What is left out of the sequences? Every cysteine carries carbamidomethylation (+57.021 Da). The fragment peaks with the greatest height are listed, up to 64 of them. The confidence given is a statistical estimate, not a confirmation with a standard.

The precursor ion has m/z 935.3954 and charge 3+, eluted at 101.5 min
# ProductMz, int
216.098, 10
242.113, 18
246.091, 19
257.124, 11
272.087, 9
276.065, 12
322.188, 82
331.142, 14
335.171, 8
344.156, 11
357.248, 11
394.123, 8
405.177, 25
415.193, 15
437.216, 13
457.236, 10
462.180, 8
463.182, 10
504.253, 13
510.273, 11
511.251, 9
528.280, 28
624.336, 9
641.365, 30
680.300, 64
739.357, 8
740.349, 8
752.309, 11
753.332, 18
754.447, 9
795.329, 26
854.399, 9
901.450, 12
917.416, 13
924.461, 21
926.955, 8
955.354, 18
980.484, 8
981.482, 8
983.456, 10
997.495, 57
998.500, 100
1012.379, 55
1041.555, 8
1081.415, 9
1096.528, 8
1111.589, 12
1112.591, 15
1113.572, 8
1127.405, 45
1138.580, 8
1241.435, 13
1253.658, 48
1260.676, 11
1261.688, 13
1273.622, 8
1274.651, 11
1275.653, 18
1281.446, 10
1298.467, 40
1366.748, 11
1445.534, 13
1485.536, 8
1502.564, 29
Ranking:
#1 LSQQALIDCSWGFGNN[Deamidated]GCDGGEDFR [confident]
Modified residues: deamidation on N16 | Elemental formula: C117H170N34O43S2 | Precursor mass error: +1.5 ppm | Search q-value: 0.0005
Identified fragments: y2 = 322.188, y6 = 680.300, y9 = 1012.379, y10 = 1127.405, y12 = 1298.467, b6 = 641.365, y14 = 1502.564, b5 = 528.280, y7 = 795.329, y8 = 955.354, int(SQQA) = 415.193, int(SWG) = 331.142, y13 = 1445.534, y3 = 437.216, y11 = 1241.435, int(DC) = 276.065, b5-H2O = 510.273, int(QQ) = 257.124, int(SQQ) = 344.156, y12-NH3 = 1281.446, b4 = 457.236, int(SQ) = 216.098, b7 = 754.447, b6-NH3 = 624.336, b5-NH3 = 511.251, y14-NH3 = 1485.536

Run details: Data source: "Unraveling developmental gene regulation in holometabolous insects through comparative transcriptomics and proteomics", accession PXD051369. The sample analysed here came from Bombyx mori. Sample conditions: material: whole animal; time: egg, freshly laid (white); stage: egg. Digestion enzyme: trypsin. Tandem mass spectra were obtained on Orbitrap Exploris 480 by means of HCD fragmentation.